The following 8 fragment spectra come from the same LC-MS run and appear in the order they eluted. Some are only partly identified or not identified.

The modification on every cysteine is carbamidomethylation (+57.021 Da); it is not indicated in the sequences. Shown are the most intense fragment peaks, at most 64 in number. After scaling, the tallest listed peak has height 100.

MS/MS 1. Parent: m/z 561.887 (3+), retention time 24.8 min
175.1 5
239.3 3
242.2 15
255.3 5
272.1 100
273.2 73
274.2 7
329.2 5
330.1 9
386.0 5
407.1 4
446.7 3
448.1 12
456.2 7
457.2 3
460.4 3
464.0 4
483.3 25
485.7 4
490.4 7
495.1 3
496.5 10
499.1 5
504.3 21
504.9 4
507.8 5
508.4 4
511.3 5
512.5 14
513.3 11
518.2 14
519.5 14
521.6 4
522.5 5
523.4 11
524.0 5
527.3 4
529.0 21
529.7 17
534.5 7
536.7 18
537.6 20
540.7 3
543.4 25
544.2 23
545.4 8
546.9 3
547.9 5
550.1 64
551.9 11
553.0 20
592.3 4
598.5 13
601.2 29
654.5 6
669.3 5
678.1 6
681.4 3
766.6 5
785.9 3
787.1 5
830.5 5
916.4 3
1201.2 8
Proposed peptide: EAGSEAESSS(ph)ADPGPGR 35%; or EAGSEAES(ph)SSADPGPGR 30%; or EAGS(ph)EAESSSADPGPGR 15%; or EAGSEAESS(ph)SADPGPGR 10%
Fragment assignments (top candidate):
175.1 5 y1
239.3 3 ?
242.2 15 y5++
255.3 5 ?
272.1 100 ?
273.2 73 ?
274.2 7 ?
329.2 5 y3
330.1 9 ?
386.0 5 ?
407.1 4 ?
446.7 3 ?
448.1 12 ?
456.2 7 b5-H2O
457.2 3 ?
460.4 3 ?
464.0 4 ?
483.3 25 y5
485.7 4 ?
490.4 7 ?
495.1 3 ?
496.5 10 ?
499.1 5 ?
504.3 21 ?
504.9 4 ?
507.8 5 ?
508.4 4 b10++
511.3 5 ?
512.5 14 ?
513.3 11 ?
518.2 14 ?
519.5 14 ?
521.6 4 ?
522.5 5 ?
523.4 11 ?
524.0 5 ?
527.3 4 b6-H2O
529.0 21 ?
529.7 17 precursor-H3PO4+++
534.5 7 ?
536.7 18 ?
537.6 20 ?
540.7 3 ?
543.4 25 ?
544.2 23 ?
545.4 8 ?
546.9 3 ?
547.9 5 ?
550.1 64 ?
551.9 11 ?
553.0 20 ?
592.3 4 ?
598.5 13 y6
601.2 29 b12++ or b13-H3PO4++
654.5 6 ?
669.3 5 ?
678.1 6 ?
681.4 3 ?
766.6 5 ?
785.9 3 ?
787.1 5 ?
830.5 5 ?
916.4 3 ?
1201.2 8 ?

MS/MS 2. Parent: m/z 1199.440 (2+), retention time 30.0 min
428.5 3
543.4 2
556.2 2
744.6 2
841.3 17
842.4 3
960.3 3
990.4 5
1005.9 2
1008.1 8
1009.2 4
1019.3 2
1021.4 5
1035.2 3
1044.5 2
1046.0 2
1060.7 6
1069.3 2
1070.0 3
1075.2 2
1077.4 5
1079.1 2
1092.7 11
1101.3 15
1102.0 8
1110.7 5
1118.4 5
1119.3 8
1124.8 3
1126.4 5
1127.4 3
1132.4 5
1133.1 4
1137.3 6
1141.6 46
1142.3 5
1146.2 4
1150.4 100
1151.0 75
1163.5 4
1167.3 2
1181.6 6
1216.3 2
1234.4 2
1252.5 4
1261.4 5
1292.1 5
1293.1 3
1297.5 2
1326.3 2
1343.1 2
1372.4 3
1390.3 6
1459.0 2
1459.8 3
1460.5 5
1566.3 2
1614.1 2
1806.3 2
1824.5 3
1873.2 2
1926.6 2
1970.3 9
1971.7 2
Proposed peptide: SGS(ph)EDEM(ox)KDADES(ph)PGSGDAPLK 80%; or S(ph)GSEDEM(ox)KDADES(ph)PGSGDAPLK 15%
Fragment assignments (top candidate):
428.5 3 ?
543.4 2 ?
556.2 2 ?
744.6 2 ?
841.3 17 y9
842.4 3 y9 M+1
960.3 3 b8
990.4 5 ?
1005.9 2 ?
1008.1 8 y10
1009.2 4 y10 M+1
1019.3 2 ?
1021.4 5 ?
1035.2 3 ?
1044.5 2 ?
1046.0 2 ?
1060.7 6 ?
1069.3 2 ?
1070.0 3 ?
1075.2 2 b9
1077.4 5 b21-H3PO4++
1079.1 2 ?
1092.7 11 ?
1101.3 15 ?
1102.0 8 ?
1110.7 5 ?
1118.4 5 ?
1119.3 8 y11-H2O
1124.8 3 ?
1126.4 5 ?
1127.4 3 ?
1132.4 5 ?
1133.1 4 ?
1137.3 6 y11
1141.6 46 ?
1142.3 5 ?
1146.2 4 b10
1150.4 100 precursor-H3PO4++
1151.0 75 ?
1163.5 4 b11-H3PO4
1167.3 2 ?
1181.6 6 ?
1216.3 2 ?
1234.4 2 y12-H2O
1252.5 4 y12
1261.4 5 b11
1292.1 5 b12-H3PO4
1293.1 3 b12-H3PO4 M+1
1297.5 2 ?
1326.3 2 ?
1343.1 2 ?
1372.4 3 b12-H2O
1390.3 6 b12
1459.0 2 ?
1459.8 3 ?
1460.5 5 ?
1566.3 2 ?
1614.1 2 ?
1806.3 2 ?
1824.5 3 y17-H2O
1873.2 2 ?
1926.6 2 ?
1970.3 9 b18
1971.7 2 ?

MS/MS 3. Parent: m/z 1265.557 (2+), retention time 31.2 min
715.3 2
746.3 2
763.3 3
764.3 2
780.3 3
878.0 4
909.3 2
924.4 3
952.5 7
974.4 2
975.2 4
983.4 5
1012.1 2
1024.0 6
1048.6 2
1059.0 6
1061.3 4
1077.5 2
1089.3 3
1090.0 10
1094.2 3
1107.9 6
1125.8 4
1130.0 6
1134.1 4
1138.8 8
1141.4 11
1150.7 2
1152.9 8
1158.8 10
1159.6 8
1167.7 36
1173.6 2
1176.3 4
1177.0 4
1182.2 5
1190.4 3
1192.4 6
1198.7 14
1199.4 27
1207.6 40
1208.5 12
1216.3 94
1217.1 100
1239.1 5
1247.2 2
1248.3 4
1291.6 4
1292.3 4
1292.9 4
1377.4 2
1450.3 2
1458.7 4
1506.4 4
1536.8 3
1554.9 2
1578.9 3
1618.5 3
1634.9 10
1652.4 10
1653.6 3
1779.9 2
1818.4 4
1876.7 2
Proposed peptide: S(ph)SPNVANQPPS(ph)PGGKGPYTSGTAAK 55%; or SS(ph)PNVANQPPS(ph)PGGKGPYTSGTAAK 40%
Fragment assignments (top candidate):
715.3 2 ?
746.3 2 ?
763.3 3 ?
764.3 2 ?
780.3 3 ?
878.0 4 b8
909.3 2 ?
924.4 3 ?
952.5 7 ?
974.4 2 b10-H3PO4
975.2 4 b9
983.4 5 ?
1012.1 2 ?
1024.0 6 ?
1048.6 2 ?
1059.0 6 ?
1061.3 4 ?
1077.5 2 ?
1089.3 3 ?
1090.0 10 y22++
1094.2 3 ?
1107.9 6 b23-H3PO4++
1125.8 4 ?
1130.0 6 ?
1134.1 4 ?
1138.8 8 ?
1141.4 11 b11-H3PO4
1150.7 2 ?
1152.9 8 ?
1158.8 10 ?
1159.6 8 ?
1167.7 36 ?
1173.6 2 ?
1176.3 4 y13-H2O
1177.0 4 ?
1182.2 5 ?
1190.4 3 ?
1192.4 6 ?
1198.7 14 ?
1199.4 27 ?
1207.6 40 ?
1208.5 12 ?
1216.3 94 precursor-H3PO4++
1217.1 100 ?
1239.1 5 b11
1247.2 2 ?
1248.3 4 ?
1291.6 4 y14
1292.3 4 ?
1292.9 4 ?
1377.4 2 ?
1450.3 2 b14
1458.7 4 ?
1506.4 4 ?
1536.8 3 ?
1554.9 2 ?
1578.9 3 ?
1618.5 3 b16-NH3
1634.9 10 ?
1652.4 10 y17
1653.6 3 y17 M+1
1779.9 2 ?
1818.4 4 ?
1876.7 2 y19-H2O

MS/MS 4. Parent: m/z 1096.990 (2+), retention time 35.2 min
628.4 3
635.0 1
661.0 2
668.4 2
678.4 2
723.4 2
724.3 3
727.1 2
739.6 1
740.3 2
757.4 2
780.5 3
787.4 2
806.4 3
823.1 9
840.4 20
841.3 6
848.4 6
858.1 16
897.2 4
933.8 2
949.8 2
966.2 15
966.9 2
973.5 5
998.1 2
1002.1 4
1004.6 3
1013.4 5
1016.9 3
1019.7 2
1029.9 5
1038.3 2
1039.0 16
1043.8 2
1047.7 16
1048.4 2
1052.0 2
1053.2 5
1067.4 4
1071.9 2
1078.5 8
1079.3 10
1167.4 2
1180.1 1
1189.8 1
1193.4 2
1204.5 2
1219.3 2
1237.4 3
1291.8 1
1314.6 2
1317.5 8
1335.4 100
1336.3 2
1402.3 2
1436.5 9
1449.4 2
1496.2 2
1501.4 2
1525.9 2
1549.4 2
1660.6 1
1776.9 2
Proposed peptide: AVTENELTPPQDETQTS(ph)PR 70%; or AVTENELTPPQDETQT(ph)SPR 10%; or AVTENELTPPQDET(ph)QTSPR 5%
Fragment assignments (top candidate):
628.4 3 ?
635.0 1 ?
661.0 2 ?
668.4 2 ?
678.4 2 ?
723.4 2 ?
724.3 3 ?
727.1 2 ?
739.6 1 ?
740.3 2 ?
757.4 2 b7
780.5 3 ?
787.4 2 ?
806.4 3 ?
823.1 9 ?
840.4 20 b8-H2O
841.3 6 ?
848.4 6 ?
858.1 16 b8
897.2 4 ?
933.8 2 ?
949.8 2 ?
966.2 15 ?
966.9 2 ?
973.5 5 ?
998.1 2 ?
1002.1 4 ?
1004.6 3 ?
1013.4 5 y8
1016.9 3 ?
1019.7 2 ?
1029.9 5 ?
1038.3 2 ?
1039.0 16 ?
1043.8 2 ?
1047.7 16 precursor-H3PO4++
1048.4 2 ?
1052.0 2 ?
1053.2 5 ?
1067.4 4 ?
1071.9 2 ?
1078.5 8 ?
1079.3 10 ?
1167.4 2 ?
1180.1 1 ?
1189.8 1 ?
1193.4 2 ?
1204.5 2 ?
1219.3 2 ?
1237.4 3 y11-H3PO4
1291.8 1 ?
1314.6 2 ?
1317.5 8 y11-H2O
1335.4 100 y11
1336.3 2 y11 M+1
1402.3 2 ?
1436.5 9 y12
1449.4 2 ?
1496.2 2 ?
1501.4 2 ?
1525.9 2 ?
1549.4 2 y13
1660.6 1 ?
1776.9 2 ?

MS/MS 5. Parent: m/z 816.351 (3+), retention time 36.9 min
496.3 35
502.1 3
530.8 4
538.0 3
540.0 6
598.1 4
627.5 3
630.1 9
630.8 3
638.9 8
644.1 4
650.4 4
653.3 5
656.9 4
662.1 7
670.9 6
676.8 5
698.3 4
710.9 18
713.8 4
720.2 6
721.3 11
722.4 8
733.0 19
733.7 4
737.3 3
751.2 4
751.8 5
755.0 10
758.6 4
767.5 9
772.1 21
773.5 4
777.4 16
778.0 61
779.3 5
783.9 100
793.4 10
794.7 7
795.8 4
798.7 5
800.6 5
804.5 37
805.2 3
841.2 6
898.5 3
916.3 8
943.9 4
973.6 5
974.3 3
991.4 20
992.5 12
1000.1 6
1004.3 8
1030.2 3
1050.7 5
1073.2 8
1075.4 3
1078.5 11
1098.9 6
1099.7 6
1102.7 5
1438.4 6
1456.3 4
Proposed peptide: YSPTS(ph)PKYS(ph)PTSPTYSPTTPK 80%; or YS(ph)PTSPKYS(ph)PTSPTYSPTTPK 10%; or YSPT(ph)SPKYS(ph)PTSPTYSPTTPK 5%
Fragment assignments (top candidate):
496.3 35 y9++
502.1 3 ?
530.8 4 ?
538.0 3 ?
540.0 6 y10++
598.1 4 b5-H2O
627.5 3 ?
630.1 9 y6
630.8 3 ?
638.9 8 y12++
644.1 4 ?
650.4 4 ?
653.3 5 ?
656.9 4 ?
662.1 7 ?
670.9 6 ?
676.8 5 ?
698.3 4 ?
710.9 18 ?
713.8 4 ?
720.2 6 ?
721.3 11 ?
722.4 8 ?
733.0 19 y19+++
733.7 4 ?
737.3 3 ?
751.2 4 ?
751.8 5 ?
755.0 10 y14-H3PO4++
758.6 4 ?
767.5 9 ?
772.1 21 ?
773.5 4 ?
777.4 16 b13++
778.0 61 ?
779.3 5 ?
783.9 100 precursor-H3PO4+++
793.4 10 y7
794.7 7 ?
795.8 4 ?
798.7 5 ?
800.6 5 ?
804.5 37 ?
805.2 3 ?
841.2 6 b7
898.5 3 ?
916.3 8 y16++
943.9 4 ?
973.6 5 ?
974.3 3 ?
991.4 20 y9
992.5 12 y9 M+1
1000.1 6 y17++
1004.3 8 b8
1030.2 3 ?
1050.7 5 ?
1073.2 8 b9-H3PO4
1075.4 3 ?
1078.5 11 y10
1098.9 6 y19++
1099.7 6 ?
1102.7 5 ?
1438.4 6 ?
1456.3 4 ?

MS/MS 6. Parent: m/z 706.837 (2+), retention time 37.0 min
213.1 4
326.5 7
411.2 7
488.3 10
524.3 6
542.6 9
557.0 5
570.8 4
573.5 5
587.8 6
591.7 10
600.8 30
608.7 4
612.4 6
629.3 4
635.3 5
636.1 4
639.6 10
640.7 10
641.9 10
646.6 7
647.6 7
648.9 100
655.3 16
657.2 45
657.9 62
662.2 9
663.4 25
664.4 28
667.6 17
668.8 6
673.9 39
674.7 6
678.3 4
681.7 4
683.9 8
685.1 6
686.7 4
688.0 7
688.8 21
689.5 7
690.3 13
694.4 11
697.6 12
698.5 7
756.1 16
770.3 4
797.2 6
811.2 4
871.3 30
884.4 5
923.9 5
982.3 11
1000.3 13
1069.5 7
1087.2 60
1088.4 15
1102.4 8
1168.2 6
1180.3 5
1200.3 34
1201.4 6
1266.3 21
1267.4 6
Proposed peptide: VLLSEDTS(ph)GGNIK 90%; or VLLSEDT(ph)SGGNIK 10%
Fragment assignments (top candidate):
213.1 4 b2
326.5 7 ?
411.2 7 ?
488.3 10 y5
524.3 6 b5-H2O
542.6 9 ?
557.0 5 ?
570.8 4 ?
573.5 5 ?
587.8 6 ?
591.7 10 y11-H2O++
600.8 30 y11++
608.7 4 ?
612.4 6 ?
629.3 4 a6
635.3 5 ?
636.1 4 ?
639.6 10 ?
640.7 10 ?
641.9 10 ?
646.6 7 ?
647.6 7 ?
648.9 100 ?
655.3 16 y6
657.2 45 b6 or y12++
657.9 62 precursor-H3PO4++
662.2 9 ?
663.4 25 ?
664.4 28 ?
667.6 17 ?
668.8 6 ?
673.9 39 ?
674.7 6 ?
678.3 4 ?
681.7 4 ?
683.9 8 ?
685.1 6 ?
686.7 4 ?
688.0 7 ?
688.8 21 ?
689.5 7 ?
690.3 13 ?
694.4 11 ?
697.6 12 precursor-H2O++
698.5 7 ?
756.1 16 y7
770.3 4 ?
797.2 6 ?
811.2 4 ?
871.3 30 y8
884.4 5 b9-H3PO4
923.9 5 ?
982.3 11 b9
1000.3 13 y9
1069.5 7 ?
1087.2 60 y10
1088.4 15 y10 M+1
1102.4 8 y11-H3PO4
1168.2 6 ?
1180.3 5 ?
1200.3 34 y11
1201.4 6 y11 M+1
1266.3 21 b12
1267.4 6 b12 M+1

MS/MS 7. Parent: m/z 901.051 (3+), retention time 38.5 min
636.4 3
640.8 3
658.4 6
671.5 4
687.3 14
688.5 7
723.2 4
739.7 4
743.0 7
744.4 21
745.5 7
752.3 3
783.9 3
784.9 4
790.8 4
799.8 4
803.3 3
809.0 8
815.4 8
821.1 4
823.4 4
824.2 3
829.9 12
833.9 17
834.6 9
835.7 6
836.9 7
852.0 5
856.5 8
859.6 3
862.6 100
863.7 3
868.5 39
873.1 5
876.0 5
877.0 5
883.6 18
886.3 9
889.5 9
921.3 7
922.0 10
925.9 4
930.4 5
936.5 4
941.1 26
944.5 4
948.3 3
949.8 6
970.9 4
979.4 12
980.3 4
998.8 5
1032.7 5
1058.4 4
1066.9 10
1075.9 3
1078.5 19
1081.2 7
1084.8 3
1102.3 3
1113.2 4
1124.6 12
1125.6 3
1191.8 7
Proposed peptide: S(ph)QSAS(ph)SIDVSTHAPSEAAAGPGSELGK 25%; or S(ph)QSASS(ph)IDVSTHAPSEAAAGPGSELGK 25%; or SQS(ph)AS(ph)SIDVSTHAPSEAAAGPGSELGK 20%; or SQS(ph)ASS(ph)IDVSTHAPSEAAAGPGSELGK 15%
Fragment assignments (top candidate):
636.4 3 ?
640.8 3 ?
658.4 6 ?
671.5 4 ?
687.3 14 y7
688.5 7 y7 M+1
723.2 4 b7-H3PO4
739.7 4 ?
743.0 7 ?
744.4 21 y8
745.5 7 y8 M+1
752.3 3 ?
783.9 3 ?
784.9 4 ?
790.8 4 ?
799.8 4 ?
803.3 3 ?
809.0 8 ?
815.4 8 y9
821.1 4 b7
823.4 4 ?
824.2 3 ?
829.9 12 ?
833.9 17 y18++
834.6 9 ?
835.7 6 ?
836.9 7 ?
852.0 5 ?
856.5 8 ?
859.6 3 ?
862.6 100 ?
863.7 3 ?
868.5 39 precursor-H3PO4+++
873.1 5 ?
876.0 5 ?
877.0 5 ?
883.6 18 y19++
886.3 9 y10
889.5 9 ?
921.3 7 ?
922.0 10 ?
925.9 4 ?
930.4 5 b19-H3PO4++
936.5 4 ?
941.1 26 y20++
944.5 4 ?
948.3 3 ?
949.8 6 ?
970.9 4 ?
979.4 12 b19++
980.3 4 ?
998.8 5 ?
1032.7 5 ?
1058.4 4 ?
1066.9 10 ?
1075.9 3 ?
1078.5 19 ?
1081.2 7 ?
1084.8 3 ?
1102.3 3 ?
1113.2 4 ?
1124.6 12 y23++
1125.6 3 ?
1191.8 7 ?

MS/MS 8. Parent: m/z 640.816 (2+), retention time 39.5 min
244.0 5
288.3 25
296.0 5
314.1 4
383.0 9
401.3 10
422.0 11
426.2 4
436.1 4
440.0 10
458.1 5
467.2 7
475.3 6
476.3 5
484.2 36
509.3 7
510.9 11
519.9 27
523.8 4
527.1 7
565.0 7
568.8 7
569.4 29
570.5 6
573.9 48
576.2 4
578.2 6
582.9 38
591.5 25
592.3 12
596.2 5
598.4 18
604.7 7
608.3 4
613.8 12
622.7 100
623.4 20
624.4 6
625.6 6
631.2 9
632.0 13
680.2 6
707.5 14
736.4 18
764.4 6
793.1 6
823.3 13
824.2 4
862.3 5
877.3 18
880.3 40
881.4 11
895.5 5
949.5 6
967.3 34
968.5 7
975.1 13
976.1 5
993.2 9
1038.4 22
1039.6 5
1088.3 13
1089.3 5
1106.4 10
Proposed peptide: ELASGSS(ph)PALLR 90%; or ELASGS(ph)SPALLR 5%
Fragment assignments (top candidate):
244.0 5 ?
288.3 25 y2
296.0 5 b3-H2O
314.1 4 b3
383.0 9 b4-H2O or y3-H2O
401.3 10 y3 or b4
422.0 11 ?
426.2 4 ?
436.1 4 ?
440.0 10 b5-H2O
458.1 5 b5
467.2 7 ?
475.3 6 ?
476.3 5 ?
484.2 36 y9++
509.3 7 ?
510.9 11 y10-H2O++
519.9 27 y10++
523.8 4 ?
527.1 7 ?
565.0 7 ?
568.8 7 ?
569.4 29 y5
570.5 6 y5 M+1
573.9 48 ?
576.2 4 y11++
578.2 6 ?
582.9 38 ?
591.5 25 ?
592.3 12 ?
596.2 5 ?
598.4 18 ?
604.7 7 ?
608.3 4 ?
613.8 12 ?
622.7 100 ?
623.4 20 ?
624.4 6 ?
625.6 6 ?
631.2 9 ?
632.0 13 precursor-H2O++
680.2 6 ?
707.5 14 ?
736.4 18 y6
764.4 6 ?
793.1 6 ?
823.3 13 y7
824.2 4 y7 M+1
862.3 5 ?
877.3 18 ?
880.3 40 y8 or b9
881.4 11 ?
895.5 5 b10-H3PO4
949.5 6 y9-H2O
967.3 34 y9
968.5 7 y9 M+1
975.1 13 ?
976.1 5 ?
993.2 9 b10
1038.4 22 y10
1039.6 5 y10 M+1
1088.3 13 ?
1089.3 5 ?
1106.4 10 b11

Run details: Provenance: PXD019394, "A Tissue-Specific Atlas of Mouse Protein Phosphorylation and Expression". The material is from Mus musculus. For digestion, trypsin was used. MS instrument: LTQ Orbitrap | fragmentation: CID. Fragment m/z values are accurate only to about 0.5.